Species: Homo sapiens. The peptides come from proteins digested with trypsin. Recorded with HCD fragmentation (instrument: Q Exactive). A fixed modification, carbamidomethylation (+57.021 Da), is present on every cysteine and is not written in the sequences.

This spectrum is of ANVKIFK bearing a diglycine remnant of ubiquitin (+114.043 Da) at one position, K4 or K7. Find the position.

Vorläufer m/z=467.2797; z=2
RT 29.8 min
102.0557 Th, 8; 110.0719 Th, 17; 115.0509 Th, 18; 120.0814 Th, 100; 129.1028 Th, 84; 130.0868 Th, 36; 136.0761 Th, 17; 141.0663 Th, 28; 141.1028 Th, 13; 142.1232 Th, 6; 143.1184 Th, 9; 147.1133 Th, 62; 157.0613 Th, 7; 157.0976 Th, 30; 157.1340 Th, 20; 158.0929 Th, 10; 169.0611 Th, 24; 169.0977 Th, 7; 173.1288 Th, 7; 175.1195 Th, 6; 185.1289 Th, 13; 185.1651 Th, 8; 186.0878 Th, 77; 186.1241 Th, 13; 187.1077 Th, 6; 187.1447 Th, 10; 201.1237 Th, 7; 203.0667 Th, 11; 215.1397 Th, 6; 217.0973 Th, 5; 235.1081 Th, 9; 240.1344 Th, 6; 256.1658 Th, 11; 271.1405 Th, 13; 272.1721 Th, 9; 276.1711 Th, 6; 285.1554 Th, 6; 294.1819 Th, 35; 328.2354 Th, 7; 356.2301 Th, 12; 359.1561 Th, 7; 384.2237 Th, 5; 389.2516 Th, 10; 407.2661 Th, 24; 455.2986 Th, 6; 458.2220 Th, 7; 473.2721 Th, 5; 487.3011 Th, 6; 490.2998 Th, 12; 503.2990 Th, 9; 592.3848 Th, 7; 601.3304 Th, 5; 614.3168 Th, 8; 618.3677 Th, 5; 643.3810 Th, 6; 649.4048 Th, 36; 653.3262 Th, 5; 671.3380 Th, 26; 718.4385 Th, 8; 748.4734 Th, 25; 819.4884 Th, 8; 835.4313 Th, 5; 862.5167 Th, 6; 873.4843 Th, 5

K4 accounts for y1 at 147.1133, y2 at 294.1819 and y3 at 407.2661, which K7 cannot do. ANVK[+114.0429]IFK, with K4 as the site.

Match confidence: confident
Fragment assignments: 147.1133 y1, 294.1819 y2, 407.2661 y3, 649.4048 y4, 748.4734 y5, 862.5167 y6, 186.0878 b2, 285.1554 b3, 129.1028 y1-H2O, 130.0868 y1-NH3, 276.1711 y2-H2O, 169.0611 b2-NH3, 158.0929 a2, 328.2354 internal-K[+114.0429]I-CO, 356.2301 internal-K[+114.0429]I, 455.2986 internal-VK[+114.0429]I, 503.2990 internal-K[+114.0429]IF, 120.0814 Imm-F